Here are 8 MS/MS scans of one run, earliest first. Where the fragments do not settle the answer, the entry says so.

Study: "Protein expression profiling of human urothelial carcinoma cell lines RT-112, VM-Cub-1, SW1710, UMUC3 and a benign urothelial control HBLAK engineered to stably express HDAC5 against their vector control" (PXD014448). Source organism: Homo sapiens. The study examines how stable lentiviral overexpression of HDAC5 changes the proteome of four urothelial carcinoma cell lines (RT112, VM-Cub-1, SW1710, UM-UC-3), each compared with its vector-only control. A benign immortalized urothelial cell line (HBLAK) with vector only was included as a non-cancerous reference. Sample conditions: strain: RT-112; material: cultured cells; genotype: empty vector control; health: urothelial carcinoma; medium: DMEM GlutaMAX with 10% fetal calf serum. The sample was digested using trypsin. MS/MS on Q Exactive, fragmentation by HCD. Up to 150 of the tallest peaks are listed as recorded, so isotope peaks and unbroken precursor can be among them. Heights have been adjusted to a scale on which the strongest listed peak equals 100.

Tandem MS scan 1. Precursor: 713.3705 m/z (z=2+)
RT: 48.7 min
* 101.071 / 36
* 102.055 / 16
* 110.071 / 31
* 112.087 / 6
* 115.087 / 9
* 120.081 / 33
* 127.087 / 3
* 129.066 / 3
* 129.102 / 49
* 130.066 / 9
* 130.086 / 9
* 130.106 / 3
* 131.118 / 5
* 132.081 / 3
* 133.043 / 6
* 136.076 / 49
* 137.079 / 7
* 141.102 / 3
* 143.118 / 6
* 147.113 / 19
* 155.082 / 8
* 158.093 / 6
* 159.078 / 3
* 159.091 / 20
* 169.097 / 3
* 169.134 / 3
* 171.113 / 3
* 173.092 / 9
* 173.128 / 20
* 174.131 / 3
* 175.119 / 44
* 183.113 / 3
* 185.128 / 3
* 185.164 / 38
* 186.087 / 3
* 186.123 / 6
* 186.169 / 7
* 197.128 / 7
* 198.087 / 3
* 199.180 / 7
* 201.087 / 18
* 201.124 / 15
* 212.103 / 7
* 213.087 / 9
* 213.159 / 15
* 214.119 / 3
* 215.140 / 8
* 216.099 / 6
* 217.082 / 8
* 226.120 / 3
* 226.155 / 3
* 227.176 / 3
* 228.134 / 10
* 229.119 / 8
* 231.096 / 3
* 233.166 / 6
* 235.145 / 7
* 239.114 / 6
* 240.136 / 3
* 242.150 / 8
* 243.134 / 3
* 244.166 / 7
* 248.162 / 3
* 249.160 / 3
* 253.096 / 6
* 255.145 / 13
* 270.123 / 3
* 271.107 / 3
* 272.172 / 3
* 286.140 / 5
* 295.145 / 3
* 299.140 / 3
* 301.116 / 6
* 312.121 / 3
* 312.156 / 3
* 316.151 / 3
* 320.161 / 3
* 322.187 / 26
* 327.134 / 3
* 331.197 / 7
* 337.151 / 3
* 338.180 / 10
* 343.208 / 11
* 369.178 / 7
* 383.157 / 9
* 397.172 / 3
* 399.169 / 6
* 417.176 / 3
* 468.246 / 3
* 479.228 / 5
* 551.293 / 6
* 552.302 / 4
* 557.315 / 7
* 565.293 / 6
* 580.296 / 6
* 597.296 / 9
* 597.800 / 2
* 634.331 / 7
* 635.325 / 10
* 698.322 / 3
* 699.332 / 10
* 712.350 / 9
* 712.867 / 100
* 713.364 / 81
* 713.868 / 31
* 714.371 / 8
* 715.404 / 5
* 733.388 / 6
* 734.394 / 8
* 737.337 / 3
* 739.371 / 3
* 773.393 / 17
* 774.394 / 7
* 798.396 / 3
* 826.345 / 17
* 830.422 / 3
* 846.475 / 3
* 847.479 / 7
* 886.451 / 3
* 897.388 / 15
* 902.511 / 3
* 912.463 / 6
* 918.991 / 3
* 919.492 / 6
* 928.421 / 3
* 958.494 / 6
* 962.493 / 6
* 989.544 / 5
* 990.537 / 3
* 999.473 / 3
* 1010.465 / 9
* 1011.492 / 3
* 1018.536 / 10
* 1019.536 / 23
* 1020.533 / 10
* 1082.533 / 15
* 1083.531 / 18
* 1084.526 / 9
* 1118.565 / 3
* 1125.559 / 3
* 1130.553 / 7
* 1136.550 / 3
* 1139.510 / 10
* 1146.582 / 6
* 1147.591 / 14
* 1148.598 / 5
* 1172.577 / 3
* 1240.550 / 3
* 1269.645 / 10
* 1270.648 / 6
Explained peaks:
175.119: y1 +R
715.404: y6
830.422: y7 +D
958.494: y8 +Q
1172.577: y10 +DV
1269.645: y11 +P
635.325: y11++
369.178: b3 +[+57.0215]-VPD
468.246: b4 +V
897.388: b8
1010.465: b9 +L
158.093: y1-NH3
129.102: a1
226.155: a2
101.071: imm Q
102.055: imm E
112.087: imm R-NH3
130.106: a1 isotope
1270.648: y11 isotope
Potential peptides:
1. [+57.0215]-VPDVQDGELQLR, 0.75
2. something else, 0.25

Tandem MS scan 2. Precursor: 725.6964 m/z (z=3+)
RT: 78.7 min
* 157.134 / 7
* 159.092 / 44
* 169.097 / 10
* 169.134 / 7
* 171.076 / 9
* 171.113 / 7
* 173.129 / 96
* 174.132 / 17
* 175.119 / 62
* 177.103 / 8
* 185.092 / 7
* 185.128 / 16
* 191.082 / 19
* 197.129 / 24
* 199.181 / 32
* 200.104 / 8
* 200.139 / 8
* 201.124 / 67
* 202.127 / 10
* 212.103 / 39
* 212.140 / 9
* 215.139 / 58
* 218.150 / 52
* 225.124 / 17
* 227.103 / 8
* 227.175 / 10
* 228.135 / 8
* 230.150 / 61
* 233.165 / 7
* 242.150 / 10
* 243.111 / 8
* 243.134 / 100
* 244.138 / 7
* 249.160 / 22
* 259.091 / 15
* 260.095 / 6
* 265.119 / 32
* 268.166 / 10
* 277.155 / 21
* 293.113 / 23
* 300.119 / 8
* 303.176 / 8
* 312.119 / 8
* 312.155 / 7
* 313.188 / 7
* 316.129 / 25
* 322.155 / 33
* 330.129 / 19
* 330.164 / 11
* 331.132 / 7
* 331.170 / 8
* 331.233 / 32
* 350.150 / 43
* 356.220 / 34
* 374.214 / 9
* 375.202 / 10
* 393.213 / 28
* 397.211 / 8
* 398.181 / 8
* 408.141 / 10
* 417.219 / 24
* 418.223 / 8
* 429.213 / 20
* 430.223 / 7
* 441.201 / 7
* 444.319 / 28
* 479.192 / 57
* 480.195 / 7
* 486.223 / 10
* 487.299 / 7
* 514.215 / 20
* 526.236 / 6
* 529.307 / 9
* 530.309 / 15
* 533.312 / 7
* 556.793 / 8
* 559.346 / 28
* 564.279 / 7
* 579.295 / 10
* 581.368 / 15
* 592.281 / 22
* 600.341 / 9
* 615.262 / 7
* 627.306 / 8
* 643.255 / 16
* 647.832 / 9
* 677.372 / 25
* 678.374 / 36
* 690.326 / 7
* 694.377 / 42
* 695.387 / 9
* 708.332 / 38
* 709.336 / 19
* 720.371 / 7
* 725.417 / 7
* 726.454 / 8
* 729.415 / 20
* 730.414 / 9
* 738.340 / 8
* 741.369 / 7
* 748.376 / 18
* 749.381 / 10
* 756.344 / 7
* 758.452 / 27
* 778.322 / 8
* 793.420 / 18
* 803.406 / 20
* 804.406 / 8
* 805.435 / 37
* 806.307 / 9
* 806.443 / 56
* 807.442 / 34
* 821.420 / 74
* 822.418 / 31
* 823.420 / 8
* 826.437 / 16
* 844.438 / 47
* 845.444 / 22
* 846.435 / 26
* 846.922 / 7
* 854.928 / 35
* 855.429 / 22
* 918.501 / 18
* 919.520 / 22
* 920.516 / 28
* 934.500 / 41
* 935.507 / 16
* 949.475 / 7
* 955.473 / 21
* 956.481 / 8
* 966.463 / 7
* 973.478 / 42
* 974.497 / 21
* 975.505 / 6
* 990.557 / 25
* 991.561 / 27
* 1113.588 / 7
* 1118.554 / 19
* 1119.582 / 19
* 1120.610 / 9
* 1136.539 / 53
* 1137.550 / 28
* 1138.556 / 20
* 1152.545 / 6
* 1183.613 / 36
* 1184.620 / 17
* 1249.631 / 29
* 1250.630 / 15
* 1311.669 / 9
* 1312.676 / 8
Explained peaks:
218.150: y2 +AK
331.233: y3 +I
444.319: y4 +L
559.346: y5 +D
374.214: y6++ +M[+57.0215]
949.475: y8 +DS
973.478: y15++
230.150: b2 +TK
393.213: b3 +Y
579.295: b4 +W
708.332: b5 +E
821.420: b6 +L
934.500: b7 +I
200.139: y2-H2O
201.124: y2-NH3
212.140: b2-H2O
375.202: b3-H2O
690.326: b5-H2O
803.406: b6-H2O
793.420: a6
356.220: internal-ELI
408.141: internal-YED
429.213: internal-WEL
479.192: internal-YWE
592.281: internal-YWEL
159.092: imm W
202.127: y2-NH3 isotope
480.195: internal-YWE isotope
709.336: b5 isotope
804.406: b6-H2O isotope
822.418: b6 isotope
823.420: b6 2nd isotope
935.507: b7 isotope
Potential peptides:
1. TKYWELIYEDSM[+57.0215]DLIAK, 0.60
2. TKYWELIYE[+57.0215]DSMDLIAK, 0.10
3. something else, 0.30

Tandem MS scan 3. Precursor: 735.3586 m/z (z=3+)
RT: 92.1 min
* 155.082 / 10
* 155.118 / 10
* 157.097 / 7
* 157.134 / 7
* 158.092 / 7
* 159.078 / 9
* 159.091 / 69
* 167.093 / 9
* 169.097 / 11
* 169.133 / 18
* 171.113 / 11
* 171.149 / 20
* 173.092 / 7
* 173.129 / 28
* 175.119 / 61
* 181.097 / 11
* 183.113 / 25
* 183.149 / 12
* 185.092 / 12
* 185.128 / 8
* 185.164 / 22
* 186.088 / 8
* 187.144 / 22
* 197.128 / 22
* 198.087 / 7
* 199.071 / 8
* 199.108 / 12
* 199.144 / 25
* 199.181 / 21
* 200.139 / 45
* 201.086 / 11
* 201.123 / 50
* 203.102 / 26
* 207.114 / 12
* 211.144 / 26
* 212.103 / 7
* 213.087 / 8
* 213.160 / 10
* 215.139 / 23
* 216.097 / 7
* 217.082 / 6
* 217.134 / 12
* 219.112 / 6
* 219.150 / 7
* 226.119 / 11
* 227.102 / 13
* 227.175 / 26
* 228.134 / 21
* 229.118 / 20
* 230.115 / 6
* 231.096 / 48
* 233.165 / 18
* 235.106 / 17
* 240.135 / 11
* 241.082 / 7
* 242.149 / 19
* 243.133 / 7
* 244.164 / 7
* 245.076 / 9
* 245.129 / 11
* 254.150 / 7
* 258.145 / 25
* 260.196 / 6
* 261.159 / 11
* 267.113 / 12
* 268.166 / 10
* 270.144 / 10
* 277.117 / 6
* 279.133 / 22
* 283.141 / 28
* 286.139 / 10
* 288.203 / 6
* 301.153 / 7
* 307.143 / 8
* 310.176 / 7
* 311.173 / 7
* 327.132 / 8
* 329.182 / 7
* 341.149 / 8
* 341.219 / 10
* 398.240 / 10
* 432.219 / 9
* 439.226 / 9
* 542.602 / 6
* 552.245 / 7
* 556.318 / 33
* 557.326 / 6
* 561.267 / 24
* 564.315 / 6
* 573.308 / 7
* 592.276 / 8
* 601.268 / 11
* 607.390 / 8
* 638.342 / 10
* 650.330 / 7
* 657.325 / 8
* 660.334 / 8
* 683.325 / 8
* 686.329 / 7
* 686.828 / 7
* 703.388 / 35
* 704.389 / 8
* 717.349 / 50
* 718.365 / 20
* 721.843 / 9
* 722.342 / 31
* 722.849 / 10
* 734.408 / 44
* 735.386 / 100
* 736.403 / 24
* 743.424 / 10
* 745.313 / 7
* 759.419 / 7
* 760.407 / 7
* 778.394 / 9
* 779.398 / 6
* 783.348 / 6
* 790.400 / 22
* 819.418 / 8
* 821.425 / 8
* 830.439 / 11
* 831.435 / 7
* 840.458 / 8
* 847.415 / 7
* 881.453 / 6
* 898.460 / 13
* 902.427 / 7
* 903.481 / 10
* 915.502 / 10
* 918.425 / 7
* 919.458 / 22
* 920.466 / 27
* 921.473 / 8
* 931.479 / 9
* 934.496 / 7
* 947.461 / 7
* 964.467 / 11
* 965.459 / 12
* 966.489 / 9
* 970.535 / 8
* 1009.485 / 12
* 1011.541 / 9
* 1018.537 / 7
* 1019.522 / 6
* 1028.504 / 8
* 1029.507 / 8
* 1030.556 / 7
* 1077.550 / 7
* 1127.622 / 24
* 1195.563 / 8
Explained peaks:
175.119: y1 +R
432.219: y3 +EQ
561.267: y4 +E
660.334: y5 +V
717.349: y6 +G
830.439: y7 +L
931.479: y8 +T
211.144: b2 +IP
1029.507: b9
158.092: y1-NH3
1028.504: y9-NH3
183.149: a2
831.435: y7 isotope
Potential peptides:
1. IPETSLDC[+57.0215]LENTLGVEEQR as its M+1 isotope, 0.90
Modifications: carbamidomethylation on C8; Chemical formula: C91H151N25O36S; From protein: Dynamin-binding protein (DNMBP, Q6XZF7); Residues whose order the peaks leave open: I1-P2, E3-L9, E10-N11, E17-Q18

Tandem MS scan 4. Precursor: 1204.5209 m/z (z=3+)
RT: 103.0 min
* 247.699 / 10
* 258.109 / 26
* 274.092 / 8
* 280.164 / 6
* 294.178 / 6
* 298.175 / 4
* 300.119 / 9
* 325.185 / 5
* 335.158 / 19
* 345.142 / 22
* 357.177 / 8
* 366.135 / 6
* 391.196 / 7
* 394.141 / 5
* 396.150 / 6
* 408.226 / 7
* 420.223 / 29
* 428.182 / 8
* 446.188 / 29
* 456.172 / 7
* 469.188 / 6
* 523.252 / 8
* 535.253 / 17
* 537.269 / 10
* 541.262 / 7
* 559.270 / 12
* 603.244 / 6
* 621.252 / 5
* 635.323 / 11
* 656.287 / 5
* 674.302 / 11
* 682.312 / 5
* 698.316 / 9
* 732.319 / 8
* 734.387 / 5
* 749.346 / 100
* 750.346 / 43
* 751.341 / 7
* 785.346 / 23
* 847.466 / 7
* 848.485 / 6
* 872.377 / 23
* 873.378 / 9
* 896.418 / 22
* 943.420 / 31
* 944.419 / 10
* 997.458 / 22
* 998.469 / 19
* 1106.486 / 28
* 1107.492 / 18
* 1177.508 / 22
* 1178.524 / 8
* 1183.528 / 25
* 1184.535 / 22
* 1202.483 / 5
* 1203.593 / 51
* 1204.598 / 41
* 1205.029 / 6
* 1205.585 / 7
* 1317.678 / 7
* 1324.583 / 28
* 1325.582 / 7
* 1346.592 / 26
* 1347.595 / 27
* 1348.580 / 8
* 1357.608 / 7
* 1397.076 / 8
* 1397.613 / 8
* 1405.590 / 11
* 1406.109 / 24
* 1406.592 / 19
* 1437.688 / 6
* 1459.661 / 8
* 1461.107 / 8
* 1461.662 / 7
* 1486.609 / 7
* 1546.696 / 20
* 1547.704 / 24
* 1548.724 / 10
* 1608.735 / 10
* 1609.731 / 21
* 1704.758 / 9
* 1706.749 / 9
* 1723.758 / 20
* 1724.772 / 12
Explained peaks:
420.223: y3 +WSK
535.253: y4 +D
698.316: y5 +Y
785.346: y6 +S
872.377: y7 +S
943.420: y8 +A
1106.486: y9 +Y
1177.508: y10 +A
1324.583: y11 +F
1437.688: y12 +I
1608.735: y14 +GN
1723.758: y15 +N[+0.9840]
1405.590: y24++
446.188: b4
559.270: b5 +L
674.302: b6 +D
1706.749: y15-NH3
1348.580: y23-NH3++
1397.076: y24-NH3++
1461.107: y25-NH3++
300.119: b3-H2O
428.182: b4-H2O
541.262: b5-H2O
656.287: b6-H2O
280.164: internal-PIS-H2O
298.175: internal-PIS
345.142: internal-SEQ
357.177: internal-QLD
873.378: y7 isotope
944.419: y8 isotope
1107.492: y9 isotope
1325.582: y11 isotope
1724.772: y15 isotope
Potential peptides:
1. TSEQLDQPISAC[+57.0215]C[+57.0215]FNHN[+0.9840]GNIFAYASSYDWSK, 0.90
2. TSEQLDQPISAC[+57.0215]C[+57.0215]FNHNGN[+0.9840]IFAYASSYDWSK, 0.05
Modifications: carbamidomethylation on C12, carbamidomethylation on C13 and deamidation on N17; Chemical formula: C157H223N41O54S2; Error: +0.1 ppm; From protein: mRNA export factor RAE1 (RAE1, P78406); Residues whose order the peaks leave open: T1-Q4, P8-H16, G18-N19, W29-K31

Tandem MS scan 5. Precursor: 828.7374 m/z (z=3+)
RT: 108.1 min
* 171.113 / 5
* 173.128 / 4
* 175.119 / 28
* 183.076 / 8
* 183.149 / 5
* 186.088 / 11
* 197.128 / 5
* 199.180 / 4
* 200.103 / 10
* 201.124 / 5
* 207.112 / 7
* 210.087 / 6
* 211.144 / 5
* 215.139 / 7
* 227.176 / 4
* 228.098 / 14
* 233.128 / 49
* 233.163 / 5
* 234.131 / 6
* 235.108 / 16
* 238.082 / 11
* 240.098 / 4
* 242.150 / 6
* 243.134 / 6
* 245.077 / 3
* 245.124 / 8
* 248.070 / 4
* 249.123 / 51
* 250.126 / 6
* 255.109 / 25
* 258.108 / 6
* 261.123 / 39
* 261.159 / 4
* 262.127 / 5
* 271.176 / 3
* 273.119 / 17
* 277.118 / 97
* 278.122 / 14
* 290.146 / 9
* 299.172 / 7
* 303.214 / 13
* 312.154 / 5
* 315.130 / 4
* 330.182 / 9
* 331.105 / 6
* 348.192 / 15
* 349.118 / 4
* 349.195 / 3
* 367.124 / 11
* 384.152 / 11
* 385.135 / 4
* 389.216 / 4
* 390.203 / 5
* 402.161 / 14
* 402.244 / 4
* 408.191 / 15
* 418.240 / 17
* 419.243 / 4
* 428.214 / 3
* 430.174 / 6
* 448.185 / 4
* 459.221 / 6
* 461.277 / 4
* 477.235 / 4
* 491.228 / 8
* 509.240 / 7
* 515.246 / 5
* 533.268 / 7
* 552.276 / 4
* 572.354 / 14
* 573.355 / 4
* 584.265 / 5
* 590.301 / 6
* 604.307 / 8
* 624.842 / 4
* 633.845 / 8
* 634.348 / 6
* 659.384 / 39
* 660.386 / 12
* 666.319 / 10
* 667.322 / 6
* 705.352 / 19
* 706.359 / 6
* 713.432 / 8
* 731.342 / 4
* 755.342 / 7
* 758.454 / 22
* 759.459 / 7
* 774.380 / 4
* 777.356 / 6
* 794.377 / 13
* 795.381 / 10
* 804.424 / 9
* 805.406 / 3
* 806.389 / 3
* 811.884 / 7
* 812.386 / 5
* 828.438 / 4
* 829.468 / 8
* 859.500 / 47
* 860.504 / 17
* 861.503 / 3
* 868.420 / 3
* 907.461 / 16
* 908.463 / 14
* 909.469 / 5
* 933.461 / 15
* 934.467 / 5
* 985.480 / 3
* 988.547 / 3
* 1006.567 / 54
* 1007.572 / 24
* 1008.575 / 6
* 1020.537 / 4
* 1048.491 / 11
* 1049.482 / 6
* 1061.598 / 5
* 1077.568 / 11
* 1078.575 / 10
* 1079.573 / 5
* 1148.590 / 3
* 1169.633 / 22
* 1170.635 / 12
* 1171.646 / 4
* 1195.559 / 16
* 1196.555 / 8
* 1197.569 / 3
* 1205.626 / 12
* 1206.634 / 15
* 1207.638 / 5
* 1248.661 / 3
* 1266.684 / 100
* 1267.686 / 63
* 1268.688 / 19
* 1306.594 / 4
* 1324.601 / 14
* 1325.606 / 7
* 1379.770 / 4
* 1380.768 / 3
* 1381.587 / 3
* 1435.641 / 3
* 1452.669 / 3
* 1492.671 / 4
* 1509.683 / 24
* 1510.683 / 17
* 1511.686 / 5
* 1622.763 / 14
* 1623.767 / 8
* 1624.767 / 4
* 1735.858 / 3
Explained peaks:
303.214: y2 +RK
418.240: y3 +D
533.268: y4 +D
604.307: y5 +A
705.352: y6 +T
804.424: y7 +V
933.461: y8 +E
1048.491: y9 +D
1195.559: y10 +F
1324.601: y11 +E
1452.669: y12 +Q
1509.683: y13 +G
755.342: y13++
1622.763: y14 +L
811.884: y14++
1735.858: y15 +I
868.420: y15++
985.480: y17++ +SF
273.119: b2 +[+57.0215]-NT
402.161: b3 +E
515.246: b4 +I
1306.594: y11-H2O
1435.641: y12-NH3
255.109: b2-H2O
384.152: b3-H2O
385.135: b3-NH3
584.265: b5-H2O
731.342: b6-H2O
245.124: a2
299.172: internal-LGQ
315.130: internal-GQE
330.182: internal-ISF-H2O
348.192: internal-ISF
428.214: internal-LGQE
461.277: internal-ISFI
477.235: internal-EISF
349.195: internal-ISF isotope
419.243: y3 isotope
706.359: y6 isotope
812.386: y14++ isotope
934.467: y8 isotope
1196.555: y10 isotope
1197.569: y10 2nd isotope
1325.606: y11 isotope
1510.683: y13 isotope
1511.686: y13 2nd isotope
1623.767: y14 isotope
1624.767: y14 2nd isotope
Potential peptides:
1. [+57.0215]-NTEISFILGQEFDEVTADDRK, 0.70
2. something else, 0.30

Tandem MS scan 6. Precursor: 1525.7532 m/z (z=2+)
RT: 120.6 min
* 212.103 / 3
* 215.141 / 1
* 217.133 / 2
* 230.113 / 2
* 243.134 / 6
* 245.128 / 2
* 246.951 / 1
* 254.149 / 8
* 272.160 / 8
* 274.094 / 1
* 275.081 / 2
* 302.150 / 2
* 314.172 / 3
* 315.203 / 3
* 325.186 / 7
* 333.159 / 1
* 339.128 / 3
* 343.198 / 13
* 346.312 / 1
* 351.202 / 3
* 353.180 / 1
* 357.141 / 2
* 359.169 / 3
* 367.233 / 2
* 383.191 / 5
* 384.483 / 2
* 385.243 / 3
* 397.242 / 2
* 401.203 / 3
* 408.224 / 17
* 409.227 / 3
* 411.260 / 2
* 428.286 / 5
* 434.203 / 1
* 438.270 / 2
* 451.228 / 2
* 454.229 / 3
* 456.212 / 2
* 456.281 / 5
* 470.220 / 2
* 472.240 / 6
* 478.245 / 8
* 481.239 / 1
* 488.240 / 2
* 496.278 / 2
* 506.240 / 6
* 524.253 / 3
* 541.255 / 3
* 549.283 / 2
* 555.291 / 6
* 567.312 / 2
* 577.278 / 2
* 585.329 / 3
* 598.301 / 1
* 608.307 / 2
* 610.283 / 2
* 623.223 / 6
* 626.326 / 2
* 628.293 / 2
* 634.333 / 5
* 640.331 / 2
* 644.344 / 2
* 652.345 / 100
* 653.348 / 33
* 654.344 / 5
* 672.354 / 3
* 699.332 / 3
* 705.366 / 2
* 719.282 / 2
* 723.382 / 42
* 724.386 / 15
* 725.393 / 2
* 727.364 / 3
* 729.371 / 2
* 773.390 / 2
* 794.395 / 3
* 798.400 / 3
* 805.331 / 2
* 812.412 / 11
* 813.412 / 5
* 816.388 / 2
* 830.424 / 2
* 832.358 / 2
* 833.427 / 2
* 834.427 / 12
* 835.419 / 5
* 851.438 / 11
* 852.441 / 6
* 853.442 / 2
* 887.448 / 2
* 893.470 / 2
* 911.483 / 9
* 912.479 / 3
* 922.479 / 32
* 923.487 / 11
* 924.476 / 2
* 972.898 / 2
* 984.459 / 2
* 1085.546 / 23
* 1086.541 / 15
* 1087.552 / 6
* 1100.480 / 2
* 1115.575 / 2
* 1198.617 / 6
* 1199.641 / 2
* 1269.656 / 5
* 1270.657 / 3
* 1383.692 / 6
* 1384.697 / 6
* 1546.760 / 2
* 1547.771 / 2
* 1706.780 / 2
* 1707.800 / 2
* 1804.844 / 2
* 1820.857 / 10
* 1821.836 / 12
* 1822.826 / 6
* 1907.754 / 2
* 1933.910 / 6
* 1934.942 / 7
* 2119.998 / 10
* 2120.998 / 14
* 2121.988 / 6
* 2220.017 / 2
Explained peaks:
351.202: y3 +GFK
408.224: y4 +G
555.291: y5 +F
652.345: y6 +P
723.382: y7 +A
851.438: y8 +Q
922.479: y9 +A
1085.546: y10 +Y
1198.617: y11 +L
1269.656: y12 +A
1383.692: y13 +N
1546.760: y14 +Y
1706.780: y15 +C[+57.0215]
1820.857: y16 +N
1933.910: y17 +I
2119.998: y18 +W
272.160: b3 +LAS
343.198: b4 +A
456.281: b5 +L
585.329: b6 +E
672.354: b7 +S
729.371: b8 +G
830.424: b9 +T
1115.575: b11 +VW
254.149: b3-H2O
325.186: b4-H2O
438.270: b5-H2O
567.312: b6-H2O
654.344: b7-H2O
812.412: b9-H2O
911.483: b10-H2O
315.203: a4
428.286: a5
212.103: internal-ASA-H2O
217.133: internal-PF-CO
230.113: internal-ASA
243.134: internal-LE
245.128: internal-PF
275.081: internal-NC[+57.0215]
302.150: internal-PFG
314.172: internal-ALE
359.169: internal-PFGG
401.203: internal-SALE
434.203: internal-YAQA
506.240: internal-PFGGF
409.227: y4 isotope
653.348: y6 isotope
724.386: y7 isotope
725.393: y7 2nd isotope
813.412: b9-H2O isotope
852.441: y8 isotope
853.442: y8 2nd isotope
912.479: b10-H2O isotope
923.487: y9 isotope
1086.541: y10 isotope
1087.552: y10 2nd isotope
1270.657: y12 isotope
1384.697: y13 isotope
1547.771: y14 isotope
2120.998: y18 isotope
2121.988: y18 2nd isotope
Potential peptides:
1. LASALESGTVWINC[+57.0215]YNALYAQAPFGGFK as its M+2 isotope, 0.98
Modifications: carbamidomethylation on C14; Chemical formula: C141H206N34O40S; From protein: Retinaldehyde dehydrogenase 3 (ALDH1A3, P47895); Residues whose order the peaks leave open: L1-S3, G26-K28

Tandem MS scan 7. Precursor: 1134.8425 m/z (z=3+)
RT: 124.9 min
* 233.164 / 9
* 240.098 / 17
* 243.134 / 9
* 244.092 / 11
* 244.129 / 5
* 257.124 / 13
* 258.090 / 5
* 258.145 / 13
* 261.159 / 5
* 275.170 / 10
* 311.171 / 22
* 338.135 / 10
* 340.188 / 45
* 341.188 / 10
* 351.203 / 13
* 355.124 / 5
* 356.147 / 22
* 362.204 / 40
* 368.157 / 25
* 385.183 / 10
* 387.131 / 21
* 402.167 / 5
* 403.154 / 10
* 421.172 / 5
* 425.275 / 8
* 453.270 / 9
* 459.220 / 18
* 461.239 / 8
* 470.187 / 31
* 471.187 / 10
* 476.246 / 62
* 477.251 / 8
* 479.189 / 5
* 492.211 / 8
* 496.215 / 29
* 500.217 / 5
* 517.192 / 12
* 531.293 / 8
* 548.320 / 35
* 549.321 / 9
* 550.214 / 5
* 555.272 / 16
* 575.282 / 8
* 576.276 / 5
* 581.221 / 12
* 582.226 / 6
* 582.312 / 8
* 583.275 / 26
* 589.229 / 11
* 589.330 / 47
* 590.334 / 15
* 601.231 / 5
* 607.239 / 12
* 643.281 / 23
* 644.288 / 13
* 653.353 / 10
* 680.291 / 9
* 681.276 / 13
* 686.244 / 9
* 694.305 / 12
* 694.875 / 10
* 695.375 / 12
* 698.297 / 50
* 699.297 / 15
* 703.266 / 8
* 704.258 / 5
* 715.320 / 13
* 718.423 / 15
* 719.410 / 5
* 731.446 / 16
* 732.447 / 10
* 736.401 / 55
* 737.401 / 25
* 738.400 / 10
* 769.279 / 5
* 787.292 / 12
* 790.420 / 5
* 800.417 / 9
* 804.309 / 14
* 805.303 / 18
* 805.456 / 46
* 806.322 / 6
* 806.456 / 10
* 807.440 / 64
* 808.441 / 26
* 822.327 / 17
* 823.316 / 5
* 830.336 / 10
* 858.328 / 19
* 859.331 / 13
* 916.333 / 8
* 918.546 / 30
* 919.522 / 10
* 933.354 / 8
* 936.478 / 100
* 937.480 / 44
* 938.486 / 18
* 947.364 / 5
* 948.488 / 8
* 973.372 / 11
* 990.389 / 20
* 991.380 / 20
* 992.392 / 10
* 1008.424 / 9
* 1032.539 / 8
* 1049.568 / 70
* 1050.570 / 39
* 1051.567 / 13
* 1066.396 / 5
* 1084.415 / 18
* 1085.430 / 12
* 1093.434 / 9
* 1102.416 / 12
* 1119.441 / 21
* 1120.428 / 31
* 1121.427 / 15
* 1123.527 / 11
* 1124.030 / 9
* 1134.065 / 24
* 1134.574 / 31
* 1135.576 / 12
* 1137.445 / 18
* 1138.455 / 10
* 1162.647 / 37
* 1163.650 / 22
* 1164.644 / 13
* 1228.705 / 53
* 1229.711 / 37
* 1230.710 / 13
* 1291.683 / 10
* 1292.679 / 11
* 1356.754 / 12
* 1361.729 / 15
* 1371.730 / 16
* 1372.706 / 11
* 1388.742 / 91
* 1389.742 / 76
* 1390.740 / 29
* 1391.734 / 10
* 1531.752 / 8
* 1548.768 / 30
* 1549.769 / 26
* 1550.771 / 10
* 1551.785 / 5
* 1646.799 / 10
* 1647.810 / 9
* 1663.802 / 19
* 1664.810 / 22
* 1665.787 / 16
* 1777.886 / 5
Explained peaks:
1049.568: y10
582.312: y11++ +N
1292.679: y12 +E
244.092: b2 +DQ
1032.539: y10-NH3
1050.570: y10 isotope
1051.567: y10 2nd isotope
Potential peptides:
1. DQTEESSSLPTESQEEETTENSTLESLSGKK as its M+2 isotope, 0.25
2. DQTEESSSLPTESQ[+0.9840]EEETTENSTLESLSGKK as its M+1 isotope, 0.20
3. DQTEESSSLPTESQEEETTEN[+0.9840]STLESLSGKK as its M+1 isotope, 0.10
4. TC[+57.0215]TFTAMC[+57.0215]FENM[+15.9949]RIMRYEEFISMIFR as its M+2 isotope, 0.10
5. something else, 0.35

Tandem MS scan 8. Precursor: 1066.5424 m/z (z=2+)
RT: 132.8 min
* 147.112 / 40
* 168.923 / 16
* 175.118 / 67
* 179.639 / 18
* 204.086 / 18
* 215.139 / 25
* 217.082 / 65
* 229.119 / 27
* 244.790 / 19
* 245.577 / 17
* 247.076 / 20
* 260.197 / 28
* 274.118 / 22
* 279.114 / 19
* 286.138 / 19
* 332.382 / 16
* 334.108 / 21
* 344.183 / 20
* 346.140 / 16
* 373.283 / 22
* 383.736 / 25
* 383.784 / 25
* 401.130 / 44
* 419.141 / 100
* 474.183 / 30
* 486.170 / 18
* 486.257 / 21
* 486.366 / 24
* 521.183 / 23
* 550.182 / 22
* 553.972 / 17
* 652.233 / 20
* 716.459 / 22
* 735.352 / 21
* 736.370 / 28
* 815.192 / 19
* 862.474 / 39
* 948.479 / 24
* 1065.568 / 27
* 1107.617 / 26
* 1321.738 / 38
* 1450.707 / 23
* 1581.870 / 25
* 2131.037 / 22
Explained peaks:
147.112: y1 +K
260.197: y2 +L
373.283: y3 +L
486.366: y4 +L
716.459: y6 +TE
1107.617: y9 +DYL
1321.738: y11 +N[+0.9840]V
1581.870: y13 +FI
217.082: b2 +TD
419.141: b4 +SD
550.182: b5 +M
401.130: b4-H2O
334.108: internal-SDM
344.183: internal-LTE
Potential peptides:
1. TDSDMFIN[+0.9840]VDYLTELLLK as its M+1 isotope, 0.85
2. TDSDMFINVDYLTELLLK as its M+2 isotope, 0.05
Modifications: deamidation on N8; Chemical formula: C96H151N19O33S; From protein: Beta-1,3-galactosyltransferase 5 (B3GALT5, Q9Y2C3); Residues whose order the peaks leave open: T1-D2, S3-D4, F6-I7, N8-V9, D10-L12, T13-E14